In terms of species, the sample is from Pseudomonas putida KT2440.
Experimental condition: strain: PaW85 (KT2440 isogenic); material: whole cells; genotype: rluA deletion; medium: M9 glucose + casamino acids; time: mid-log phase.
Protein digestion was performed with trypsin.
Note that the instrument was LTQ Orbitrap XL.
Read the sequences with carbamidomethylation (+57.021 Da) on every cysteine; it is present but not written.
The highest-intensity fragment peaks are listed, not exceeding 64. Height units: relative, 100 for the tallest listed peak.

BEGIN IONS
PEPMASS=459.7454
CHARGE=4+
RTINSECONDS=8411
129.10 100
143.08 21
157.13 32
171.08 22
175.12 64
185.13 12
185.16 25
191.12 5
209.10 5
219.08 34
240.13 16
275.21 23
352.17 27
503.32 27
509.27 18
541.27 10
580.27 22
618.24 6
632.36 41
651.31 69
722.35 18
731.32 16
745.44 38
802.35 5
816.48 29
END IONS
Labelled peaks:
y2 +KK 275.21
y4 +VE 503.32
y5 +E 632.36
y6 +L 745.44
y7 +A 816.48
b2 +AA 143.08
y1-H2O 129.10
What it could be:
* AALKEACEFALEVEKK - very likely, 90%
Precursor mass error: +1.4 ppm | Bonds covered: 6 of 15 | From protein: GTP pyrophosphokinase (relA, Q88MB8) | Taxon: Pseudomonas putida | Precursor neutral mass: 1834.952 Da